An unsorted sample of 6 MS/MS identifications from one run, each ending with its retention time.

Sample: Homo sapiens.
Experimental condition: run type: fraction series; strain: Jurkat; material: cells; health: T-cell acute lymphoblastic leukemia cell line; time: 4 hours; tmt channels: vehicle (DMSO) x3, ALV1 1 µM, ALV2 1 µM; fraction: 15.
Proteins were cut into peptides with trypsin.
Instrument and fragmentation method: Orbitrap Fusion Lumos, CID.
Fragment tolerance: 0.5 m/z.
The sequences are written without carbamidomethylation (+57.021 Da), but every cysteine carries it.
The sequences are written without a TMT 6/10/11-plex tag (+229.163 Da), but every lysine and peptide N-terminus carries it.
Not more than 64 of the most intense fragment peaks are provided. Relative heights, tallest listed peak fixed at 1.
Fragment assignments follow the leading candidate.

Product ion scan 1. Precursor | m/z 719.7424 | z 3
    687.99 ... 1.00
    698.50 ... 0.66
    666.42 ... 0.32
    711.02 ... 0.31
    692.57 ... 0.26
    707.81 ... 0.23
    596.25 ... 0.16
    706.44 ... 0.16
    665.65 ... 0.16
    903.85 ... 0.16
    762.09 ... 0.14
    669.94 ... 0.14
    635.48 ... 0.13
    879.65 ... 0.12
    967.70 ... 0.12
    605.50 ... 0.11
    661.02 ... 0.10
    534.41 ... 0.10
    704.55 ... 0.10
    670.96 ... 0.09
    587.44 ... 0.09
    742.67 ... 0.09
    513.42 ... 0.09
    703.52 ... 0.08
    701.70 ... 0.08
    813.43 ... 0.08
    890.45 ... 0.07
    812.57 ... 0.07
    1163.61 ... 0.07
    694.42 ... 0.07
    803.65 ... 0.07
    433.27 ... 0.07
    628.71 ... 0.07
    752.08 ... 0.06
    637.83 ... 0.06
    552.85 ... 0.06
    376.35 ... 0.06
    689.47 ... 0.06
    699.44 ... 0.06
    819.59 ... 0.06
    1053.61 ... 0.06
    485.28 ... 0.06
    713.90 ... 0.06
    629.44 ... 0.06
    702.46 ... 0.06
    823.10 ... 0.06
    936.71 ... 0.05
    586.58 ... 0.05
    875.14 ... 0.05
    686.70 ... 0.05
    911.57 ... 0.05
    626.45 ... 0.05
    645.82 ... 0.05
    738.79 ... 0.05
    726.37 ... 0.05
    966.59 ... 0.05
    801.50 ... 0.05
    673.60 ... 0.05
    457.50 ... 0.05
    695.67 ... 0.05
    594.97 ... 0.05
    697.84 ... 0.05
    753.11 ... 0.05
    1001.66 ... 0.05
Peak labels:
376.35,y1 +K
433.27,y2 +G
534.41,y3 +T
635.48,y4 +T
706.44,y5 +A
819.59,y6 +I
966.59,y7 +M(ox)
1053.61,y8 +S
823.10,y14^2
879.65,y15^2 +I
513.42,b3 +GLI
967.70,b8
552.85,b9^2 +H
669.94,b11^2 +SM(ox)
762.09,b13^2 +IA
812.57,b14^2 +T
689.47,y5-NH3
661.02,b11-H2O^2
596.25,b10^2 or y9^2
Likeliest peptide: GLIPAGTQHSM(ox)IATTGK, 0.99
Eluted at 64.0 min

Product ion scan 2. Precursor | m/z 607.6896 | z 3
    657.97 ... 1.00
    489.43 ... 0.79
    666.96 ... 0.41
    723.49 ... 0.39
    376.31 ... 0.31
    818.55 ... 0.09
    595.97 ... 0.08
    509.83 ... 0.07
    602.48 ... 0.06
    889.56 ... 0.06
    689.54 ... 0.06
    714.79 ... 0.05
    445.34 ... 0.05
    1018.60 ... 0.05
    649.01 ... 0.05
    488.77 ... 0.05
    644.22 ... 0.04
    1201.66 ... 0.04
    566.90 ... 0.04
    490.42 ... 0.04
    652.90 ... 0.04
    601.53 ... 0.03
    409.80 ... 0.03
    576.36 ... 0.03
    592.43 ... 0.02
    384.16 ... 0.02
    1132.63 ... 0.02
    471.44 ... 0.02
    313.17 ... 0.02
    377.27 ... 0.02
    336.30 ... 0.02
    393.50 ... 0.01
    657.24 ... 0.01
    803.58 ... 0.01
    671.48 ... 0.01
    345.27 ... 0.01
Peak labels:
376.31,y1 +K
489.43,y2 +L
602.48,y3 +I
803.58,y5 +NS
576.36,b3 +FAQ
818.55,b5 +LE
409.80,b5^2
889.56,b6 +A
445.34,b6^2
1018.60,b7 +E
509.83,b7^2
666.96,b10^2 +NSI
1201.66,b9-H2O
601.53,b9-H2O^2
657.97,b10-H2O^2
490.42,y2+i
Likeliest peptide: FAQLEAENSILK, 0.99
Eluted at 150.0 min

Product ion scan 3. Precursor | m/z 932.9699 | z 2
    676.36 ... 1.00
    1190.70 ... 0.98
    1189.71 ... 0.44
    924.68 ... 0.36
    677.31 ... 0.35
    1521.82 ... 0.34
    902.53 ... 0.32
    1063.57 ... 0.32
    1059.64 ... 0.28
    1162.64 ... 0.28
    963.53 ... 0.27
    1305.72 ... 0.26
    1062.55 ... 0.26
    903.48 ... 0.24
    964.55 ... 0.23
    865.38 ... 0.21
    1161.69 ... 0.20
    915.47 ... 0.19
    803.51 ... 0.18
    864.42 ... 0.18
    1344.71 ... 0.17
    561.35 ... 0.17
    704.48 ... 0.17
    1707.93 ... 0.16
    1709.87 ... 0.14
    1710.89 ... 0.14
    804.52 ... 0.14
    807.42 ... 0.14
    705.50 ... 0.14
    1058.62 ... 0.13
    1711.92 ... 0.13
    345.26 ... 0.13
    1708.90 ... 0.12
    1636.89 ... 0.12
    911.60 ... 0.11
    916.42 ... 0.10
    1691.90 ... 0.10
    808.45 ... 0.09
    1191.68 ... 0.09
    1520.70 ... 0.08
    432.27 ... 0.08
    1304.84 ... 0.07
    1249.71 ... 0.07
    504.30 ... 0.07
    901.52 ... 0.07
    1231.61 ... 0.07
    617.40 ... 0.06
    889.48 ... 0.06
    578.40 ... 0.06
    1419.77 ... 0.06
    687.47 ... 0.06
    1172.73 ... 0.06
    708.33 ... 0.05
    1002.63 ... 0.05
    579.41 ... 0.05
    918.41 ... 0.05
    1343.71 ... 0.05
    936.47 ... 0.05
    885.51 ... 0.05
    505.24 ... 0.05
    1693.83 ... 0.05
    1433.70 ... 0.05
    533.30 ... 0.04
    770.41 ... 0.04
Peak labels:
504.30,y5
617.40,y6 +L
704.48,y7 +S
803.51,y8 +V
902.53,y9 +V
1058.62,y11 +GV
1189.71,y12 +M
1304.84,y13 +D
1433.70,y14 +E
1520.70,y15 +S
345.26,b1 +D
432.27,b2 +S
561.35,b3 +E
676.36,b4 +D
807.42,b5 +M
864.42,b6 +G
963.53,b7 +V
1062.55,b8 +V
1161.69,b9 +V
687.47,y7-NH3
885.51,y9-NH3
1172.73,y12-NH3
1231.61,b10-NH3
1343.71,b11-H2O
533.30,a3
677.31,b4+i
808.45,b5+i
Likeliest peptide: DSEDMGVVVSLGTGNR, 0.99
Eluted at 100.1 min

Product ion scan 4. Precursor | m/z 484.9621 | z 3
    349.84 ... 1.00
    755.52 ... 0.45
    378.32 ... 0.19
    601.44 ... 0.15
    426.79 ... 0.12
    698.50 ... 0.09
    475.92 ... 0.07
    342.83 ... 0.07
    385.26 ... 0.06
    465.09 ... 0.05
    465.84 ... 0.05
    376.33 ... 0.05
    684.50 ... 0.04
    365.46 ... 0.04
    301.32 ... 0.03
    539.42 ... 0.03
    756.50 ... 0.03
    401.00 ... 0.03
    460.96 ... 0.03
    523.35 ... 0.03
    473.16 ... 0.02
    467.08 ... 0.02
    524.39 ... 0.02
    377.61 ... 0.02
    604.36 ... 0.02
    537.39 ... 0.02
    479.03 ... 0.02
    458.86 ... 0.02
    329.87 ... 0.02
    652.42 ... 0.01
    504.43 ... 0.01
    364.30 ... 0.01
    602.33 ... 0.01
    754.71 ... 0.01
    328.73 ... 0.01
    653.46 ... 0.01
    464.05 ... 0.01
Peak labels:
376.33,y1 +K
601.44,y3 +PQ
301.32,y3^2
698.50,y4 +P
349.84,y4^2
385.26,y5^2 +A
684.50,b4
342.83,b4^2
755.52,b5 +A
378.32,b5^2
426.79,b6^2 +P
539.42,b8^2 +PQ
602.33,y3+i
756.50,b5+i
Likeliest peptide: HGIFAPPQK, 0.99
Eluted at 54.2 min

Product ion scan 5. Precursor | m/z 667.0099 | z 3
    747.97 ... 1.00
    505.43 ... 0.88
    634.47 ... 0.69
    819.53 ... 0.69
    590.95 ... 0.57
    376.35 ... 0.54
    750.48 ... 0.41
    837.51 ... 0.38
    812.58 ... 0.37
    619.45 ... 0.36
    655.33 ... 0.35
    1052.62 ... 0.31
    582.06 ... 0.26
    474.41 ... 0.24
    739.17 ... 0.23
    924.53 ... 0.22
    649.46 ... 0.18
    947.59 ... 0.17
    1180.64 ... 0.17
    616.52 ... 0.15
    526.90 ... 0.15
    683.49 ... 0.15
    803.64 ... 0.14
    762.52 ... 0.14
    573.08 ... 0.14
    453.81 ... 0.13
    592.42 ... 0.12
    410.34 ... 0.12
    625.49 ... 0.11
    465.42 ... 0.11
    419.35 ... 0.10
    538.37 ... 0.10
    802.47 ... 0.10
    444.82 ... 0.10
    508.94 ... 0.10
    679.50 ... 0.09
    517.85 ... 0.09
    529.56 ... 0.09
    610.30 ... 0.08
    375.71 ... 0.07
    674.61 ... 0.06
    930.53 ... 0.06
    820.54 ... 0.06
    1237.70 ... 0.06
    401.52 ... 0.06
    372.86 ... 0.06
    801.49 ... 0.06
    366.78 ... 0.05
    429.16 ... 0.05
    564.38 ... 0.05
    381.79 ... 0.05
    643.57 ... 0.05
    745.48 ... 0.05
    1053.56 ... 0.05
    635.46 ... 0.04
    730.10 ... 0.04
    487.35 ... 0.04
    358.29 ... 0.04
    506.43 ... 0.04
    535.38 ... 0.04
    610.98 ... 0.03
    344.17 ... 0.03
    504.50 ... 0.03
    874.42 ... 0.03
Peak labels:
376.35,y1 +K
505.43,y2 +E
634.47,y3 +E
762.52,y4 +Q
381.79,y4^2
819.53,y5 +G
410.34,y5^2
947.59,y6 +Q
474.41,y6^2
538.37,y7^2 +Q
625.49,y9^2 +SS
358.29,b1 +Q
592.42,b3 +FS
679.50,b4 +S
750.48,b5 +A
837.51,b6 +S
419.35,b6^2
924.53,b7 +S
1052.62,b8 +Q
526.90,b8^2
1180.64,b9 +Q
590.95,b9^2
1237.70,b10 +G
619.45,b10^2
683.49,b11^2 +Q
812.58,b13^2 +EE
745.48,y4-NH3
801.49,y5-H2O
802.47,y5-NH3
930.53,y6-NH3
529.56,y7-H2O^2
573.08,y8-H2O^2
453.81,b7-H2O^2
517.85,b8-H2O^2
803.64,b13-H2O^2
564.38,a3
582.06,y8^2 or b9-H2O^2
616.52,y9-H2O^2 or y3-H2O
739.17,b12-H2O^2 or y12-H2O^2
747.97,y12^2 or b12^2
506.43,y2+i
635.46,y3+i
1053.56,b8+i
Likeliest peptide: QFSSASSQQGQEEK, 0.99
Eluted at 24.4 min

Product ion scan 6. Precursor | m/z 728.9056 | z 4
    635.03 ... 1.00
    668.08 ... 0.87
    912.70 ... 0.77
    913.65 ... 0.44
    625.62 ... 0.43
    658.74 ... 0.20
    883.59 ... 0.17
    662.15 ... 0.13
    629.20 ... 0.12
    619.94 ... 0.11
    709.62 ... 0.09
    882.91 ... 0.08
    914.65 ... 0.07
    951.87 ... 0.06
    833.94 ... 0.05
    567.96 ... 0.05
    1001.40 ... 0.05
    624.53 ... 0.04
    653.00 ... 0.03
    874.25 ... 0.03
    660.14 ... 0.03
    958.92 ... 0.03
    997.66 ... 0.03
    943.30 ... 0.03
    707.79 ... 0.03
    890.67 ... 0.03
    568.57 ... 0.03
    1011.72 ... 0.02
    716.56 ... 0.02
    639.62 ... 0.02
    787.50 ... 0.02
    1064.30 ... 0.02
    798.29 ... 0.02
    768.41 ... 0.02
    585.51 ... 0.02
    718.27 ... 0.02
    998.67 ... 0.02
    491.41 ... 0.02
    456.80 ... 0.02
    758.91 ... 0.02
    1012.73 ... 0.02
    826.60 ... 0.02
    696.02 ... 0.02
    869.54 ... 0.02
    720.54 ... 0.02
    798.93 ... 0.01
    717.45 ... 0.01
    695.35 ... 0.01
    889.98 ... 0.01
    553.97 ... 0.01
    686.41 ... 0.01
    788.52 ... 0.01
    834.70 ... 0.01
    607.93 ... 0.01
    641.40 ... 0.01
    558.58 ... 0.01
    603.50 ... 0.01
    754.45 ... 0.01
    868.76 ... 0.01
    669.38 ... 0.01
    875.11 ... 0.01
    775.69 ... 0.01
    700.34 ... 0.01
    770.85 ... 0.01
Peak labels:
716.56,y6
912.70,y8 +PV
1011.72,y9 +V
709.62,y19^3
787.50,b6
997.66,b8 +PL
567.96,b9^2 +H
624.53,b10^2 +L
882.91,b15^2
635.03,b16^3 +H
668.08,b17^3 +V
662.15,b17-NH3^3 or b17-H2O^3
717.45,y6+i
788.52,b6+i
913.65,y8+i
998.67,b8+i
1012.73,y9+i
Likeliest peptide: DGLGNTPLHLAACTNHVPVITTLLR, 0.99
Eluted at 177.8 min